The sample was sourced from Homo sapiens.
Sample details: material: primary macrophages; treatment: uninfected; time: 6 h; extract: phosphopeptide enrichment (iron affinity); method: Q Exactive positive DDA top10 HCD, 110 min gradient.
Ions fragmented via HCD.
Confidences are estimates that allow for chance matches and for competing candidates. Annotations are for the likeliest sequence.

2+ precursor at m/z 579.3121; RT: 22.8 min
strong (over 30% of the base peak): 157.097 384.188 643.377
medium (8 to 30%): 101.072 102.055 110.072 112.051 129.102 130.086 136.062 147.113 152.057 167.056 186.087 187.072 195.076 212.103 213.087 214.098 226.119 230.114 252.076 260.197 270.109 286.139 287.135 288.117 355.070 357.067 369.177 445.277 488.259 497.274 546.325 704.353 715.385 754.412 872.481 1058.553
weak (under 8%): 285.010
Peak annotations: 147.113 y1, 260.197 y2, 445.277 y4, 546.325 y5, 643.377 y6, 872.481 y8, 1058.553 y10, 157.097 b2, 286.139 b3, 130.086 y1-NH3, 754.412 y7-NH3, 369.177 b4-H2O, 129.102 a2, 186.087 int GQ, 187.072 int GE, 212.103 int TQ-H2O, 226.119 int QP, 230.114 int TQ, 270.109 int GET-H2O, 287.135 int TGQ, 288.117 int GET, 384.188 int QPTG, 497.274 int PTGQI, 101.072 immonium Q, 102.055 immonium E
Rank 1: VGETQPTGQIK (prob. 99%)
Calculated mass: 1156.6088 Da
Precursor mass error: +0.7 ppm
Intensity explained: 71%
From protein: Deoxynucleoside triphosphate triphosphohydrolase SAMHD1 (SAMHD1, Q9Y3Z3)
Protein positions: 457-467
Protein's organism: Homo sapiens
Neutral mass: 1156.610 Da
Order not fixed by the main ion series: T4-Q5, G8-Q9